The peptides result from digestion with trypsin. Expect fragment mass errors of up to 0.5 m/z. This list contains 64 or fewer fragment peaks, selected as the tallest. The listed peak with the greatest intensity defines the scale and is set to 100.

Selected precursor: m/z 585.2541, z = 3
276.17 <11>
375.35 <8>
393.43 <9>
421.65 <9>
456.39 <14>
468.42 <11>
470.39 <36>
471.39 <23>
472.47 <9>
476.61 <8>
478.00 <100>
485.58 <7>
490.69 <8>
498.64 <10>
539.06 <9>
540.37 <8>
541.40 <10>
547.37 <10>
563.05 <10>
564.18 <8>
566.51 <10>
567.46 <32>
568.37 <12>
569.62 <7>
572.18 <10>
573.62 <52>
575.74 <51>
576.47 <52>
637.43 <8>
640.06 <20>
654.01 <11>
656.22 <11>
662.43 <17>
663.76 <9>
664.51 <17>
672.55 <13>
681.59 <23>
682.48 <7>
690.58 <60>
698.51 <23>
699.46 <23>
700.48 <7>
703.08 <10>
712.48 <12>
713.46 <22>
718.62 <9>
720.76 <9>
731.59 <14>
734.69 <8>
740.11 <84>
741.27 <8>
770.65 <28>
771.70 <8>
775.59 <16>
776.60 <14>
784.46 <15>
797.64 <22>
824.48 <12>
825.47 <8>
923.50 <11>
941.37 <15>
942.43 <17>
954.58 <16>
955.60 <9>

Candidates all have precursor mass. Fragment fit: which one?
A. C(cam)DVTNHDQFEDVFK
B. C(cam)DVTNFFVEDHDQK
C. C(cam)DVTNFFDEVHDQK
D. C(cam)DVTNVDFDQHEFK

The answer is A. Count the b and y ions that match: 14 for A, 9 for B, 8 for C and 7 for D.

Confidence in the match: almost certain
Peak identities: y12²⁺ at 740.11; y11²⁺ at 690.58; b11²⁺ or y11-H2O²⁺ at 681.59; y13²⁺ at 797.64; y10²⁺ at 640.06; y6 at 784.46; b2 or y2-H2O at 276.17; b5-H2O at 572.18; b7²⁺ at 421.65; y3 at 393.43; y5 at 637.43; b8-H2O²⁺ at 476.61; b8²⁺ at 485.58